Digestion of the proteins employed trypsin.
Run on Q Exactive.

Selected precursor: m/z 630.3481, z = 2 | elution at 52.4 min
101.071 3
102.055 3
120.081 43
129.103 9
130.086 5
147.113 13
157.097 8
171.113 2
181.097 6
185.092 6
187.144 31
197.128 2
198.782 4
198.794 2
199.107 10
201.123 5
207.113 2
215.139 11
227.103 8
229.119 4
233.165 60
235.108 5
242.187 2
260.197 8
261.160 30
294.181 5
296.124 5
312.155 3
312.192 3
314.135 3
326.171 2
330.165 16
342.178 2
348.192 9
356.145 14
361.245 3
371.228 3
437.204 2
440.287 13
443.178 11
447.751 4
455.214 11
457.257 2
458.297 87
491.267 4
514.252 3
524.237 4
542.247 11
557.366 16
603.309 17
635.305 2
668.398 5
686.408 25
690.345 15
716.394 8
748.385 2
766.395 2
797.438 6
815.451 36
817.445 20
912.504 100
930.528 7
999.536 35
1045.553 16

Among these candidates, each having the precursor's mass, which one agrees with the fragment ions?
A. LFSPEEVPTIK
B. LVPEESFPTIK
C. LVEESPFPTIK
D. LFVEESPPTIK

A

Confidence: 99%
Assigned peaks: 102.055 -> imm(E); 120.081 -> imm(F); 129.103 -> y1-H2O+; 130.086 -> y1-NH3+; 147.113 -> y1+; 157.097 -> internal SP-CO; 171.113 -> internal PT-CO; 181.097 -> internal PT-H2O; 185.092 -> internal SP; 187.144 -> internal TI-CO; 197.128 -> internal VP; 199.107 -> internal PT; 201.123 -> internal EV-CO; 207.113 -> internal FS-CO; 215.139 -> internal TI; 227.103 -> internal PE; 229.119 -> internal EV; 233.165 -> a2+; 235.108 -> internal FS; 242.187 -> y2-H2O+; 260.197 -> y2+; 261.160 -> b2+; 294.181 -> internal PTI-H2O; 296.124 -> internal SPE-H2O; 312.192 -> internal PTI; 314.135 -> internal SPE; 326.171 -> internal EVP; 348.192 -> b3+; 356.145 -> internal PEE; 361.245 -> y3+; 440.287 -> y4-H2O+; 443.178 -> internal SPEE; 447.751 -> y8-H2O++; 455.214 -> internal PEEV; 458.297 -> y4+; 491.267 -> y9-H2O++; 557.366 -> y5+; 668.398 -> y6-H2O+; 686.408 -> y6+; 797.438 -> y7-H2O+; 815.451 -> y7+; 912.504 -> y8+; 999.536 -> y9+